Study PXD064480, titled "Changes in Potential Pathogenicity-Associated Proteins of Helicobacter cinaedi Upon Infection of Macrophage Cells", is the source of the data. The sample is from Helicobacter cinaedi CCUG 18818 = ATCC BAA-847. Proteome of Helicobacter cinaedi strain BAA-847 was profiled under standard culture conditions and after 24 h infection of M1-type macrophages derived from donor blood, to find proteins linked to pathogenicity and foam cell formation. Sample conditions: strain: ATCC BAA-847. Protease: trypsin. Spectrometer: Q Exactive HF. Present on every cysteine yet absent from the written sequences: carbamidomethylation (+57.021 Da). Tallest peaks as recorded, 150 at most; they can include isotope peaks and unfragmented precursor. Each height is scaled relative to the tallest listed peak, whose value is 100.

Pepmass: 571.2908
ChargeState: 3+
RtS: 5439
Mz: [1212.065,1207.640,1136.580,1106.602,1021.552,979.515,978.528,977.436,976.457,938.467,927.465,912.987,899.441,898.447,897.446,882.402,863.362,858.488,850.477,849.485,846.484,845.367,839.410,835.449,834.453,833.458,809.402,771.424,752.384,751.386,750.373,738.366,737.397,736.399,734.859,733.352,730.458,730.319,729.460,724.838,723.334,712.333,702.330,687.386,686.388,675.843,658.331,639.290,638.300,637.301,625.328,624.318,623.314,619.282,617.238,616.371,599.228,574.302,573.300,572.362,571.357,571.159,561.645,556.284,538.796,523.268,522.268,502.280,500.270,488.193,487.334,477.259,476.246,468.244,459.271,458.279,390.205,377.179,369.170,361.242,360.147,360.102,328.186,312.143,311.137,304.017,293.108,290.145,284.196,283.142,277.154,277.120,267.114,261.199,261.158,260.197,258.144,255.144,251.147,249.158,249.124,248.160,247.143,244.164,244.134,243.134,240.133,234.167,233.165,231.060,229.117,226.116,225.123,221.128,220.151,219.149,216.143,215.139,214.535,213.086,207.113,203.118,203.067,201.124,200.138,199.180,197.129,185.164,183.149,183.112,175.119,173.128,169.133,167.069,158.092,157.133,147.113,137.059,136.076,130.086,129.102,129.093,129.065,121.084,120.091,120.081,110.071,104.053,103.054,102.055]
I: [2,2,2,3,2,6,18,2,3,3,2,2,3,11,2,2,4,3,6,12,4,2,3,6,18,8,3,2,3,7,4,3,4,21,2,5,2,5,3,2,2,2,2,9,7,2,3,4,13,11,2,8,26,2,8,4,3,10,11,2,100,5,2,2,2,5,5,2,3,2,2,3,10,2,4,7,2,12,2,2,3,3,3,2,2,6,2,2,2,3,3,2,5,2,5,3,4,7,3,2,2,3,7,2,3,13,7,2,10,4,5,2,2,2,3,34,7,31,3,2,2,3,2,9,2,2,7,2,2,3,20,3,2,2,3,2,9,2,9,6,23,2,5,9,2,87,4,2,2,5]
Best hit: VEEFADYELEIAKR (prob. 95%)
PTMs: none
Monoisotopic mass: 1710.8465 Da
Matched intensity: 18%
Bonds covered: 9 of 13
Protein: DUF1104 domain-containing protein (HCBAA847_1131, A0AAI8QH49)
Residues: 44-57
Residues whose order the peaks leave open: V1-E2, E3-F4, I11-K13
Assignments: 102.055 (imm(E)), 120.081 (imm(F)), 121.084 (imm(F) iso1), 136.076 (imm(Y)), 158.092 (y1-NH3), 175.119 (y1), 201.124 (a2), 229.117 (b2), 487.334 (y4), 502.280 (y8-H2O++), 616.371 (y5), 729.460 (y6), 730.458 (y6 iso1), 733.352 (y12-H2O++), 858.488 (y7), 1021.552 (y8), 1136.580 (y9), 1207.640 (y10)